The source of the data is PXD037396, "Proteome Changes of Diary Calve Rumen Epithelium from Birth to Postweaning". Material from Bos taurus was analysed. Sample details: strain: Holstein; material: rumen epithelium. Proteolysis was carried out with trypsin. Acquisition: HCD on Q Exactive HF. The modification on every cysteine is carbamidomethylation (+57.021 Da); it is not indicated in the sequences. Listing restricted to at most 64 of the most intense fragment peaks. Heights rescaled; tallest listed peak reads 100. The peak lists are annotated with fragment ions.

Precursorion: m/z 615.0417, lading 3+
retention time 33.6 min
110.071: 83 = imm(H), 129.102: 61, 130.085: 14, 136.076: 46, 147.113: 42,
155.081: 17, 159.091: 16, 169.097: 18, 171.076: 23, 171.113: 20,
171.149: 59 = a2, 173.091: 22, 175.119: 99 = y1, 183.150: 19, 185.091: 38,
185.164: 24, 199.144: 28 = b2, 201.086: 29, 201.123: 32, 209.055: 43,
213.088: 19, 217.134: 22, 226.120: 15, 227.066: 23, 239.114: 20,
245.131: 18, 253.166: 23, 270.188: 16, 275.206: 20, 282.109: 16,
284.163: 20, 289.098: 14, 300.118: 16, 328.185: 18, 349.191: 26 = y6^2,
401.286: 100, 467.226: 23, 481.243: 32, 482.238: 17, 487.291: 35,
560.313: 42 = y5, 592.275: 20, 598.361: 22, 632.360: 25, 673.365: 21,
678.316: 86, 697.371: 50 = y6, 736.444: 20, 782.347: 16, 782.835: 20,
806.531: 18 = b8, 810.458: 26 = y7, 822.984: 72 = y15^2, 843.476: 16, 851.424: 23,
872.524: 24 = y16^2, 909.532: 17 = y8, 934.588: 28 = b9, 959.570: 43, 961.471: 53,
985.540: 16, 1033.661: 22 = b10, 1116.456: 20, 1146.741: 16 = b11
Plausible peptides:
1) VVAVRPAIQVLHNTGLR (almost certain)
Monoisotopic mass: 1842.0952 Da
Cleavages seen: 8 of 16
Protein: Chondroitin sulfate proteoglycan 4 (CSPG4, F1MY84)
Location: 653-669
Taxon: Bos taurus
Stretches of unproven order: A3-I8, N13-L16